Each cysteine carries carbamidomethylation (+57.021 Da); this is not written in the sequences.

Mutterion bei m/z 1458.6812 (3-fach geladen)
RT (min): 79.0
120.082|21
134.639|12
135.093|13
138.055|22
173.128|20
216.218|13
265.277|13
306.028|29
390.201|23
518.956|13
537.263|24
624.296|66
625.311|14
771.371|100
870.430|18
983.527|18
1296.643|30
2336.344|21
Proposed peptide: SIDSNPYDTDKM(ox)AAEFIQQFNNQAFSVGQQLVFSFNEK
Certainty: 60%
Explained peaks:
| m/z | ion |
|---|---|
| 771.371 | y6 |
| 624.296 | y5 |
| 1296.643 | y11 |
| 537.263 | y4 |
| 390.201 | y3 |
| 120.082 | Imm-F |
| 173.128 | a2 |
| 983.527 | y8 |
| 870.430 | y7 |

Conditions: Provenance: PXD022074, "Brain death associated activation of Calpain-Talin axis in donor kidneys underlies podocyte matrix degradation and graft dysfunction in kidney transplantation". Material from Homo sapiens was analysed. Conditions of this sample: run type: fraction series; material: kidney cortex biopsy, pooled; fraction: gel slice 09. Enzyme: trypsin. Instrument for these spectra: Q Exactive HF.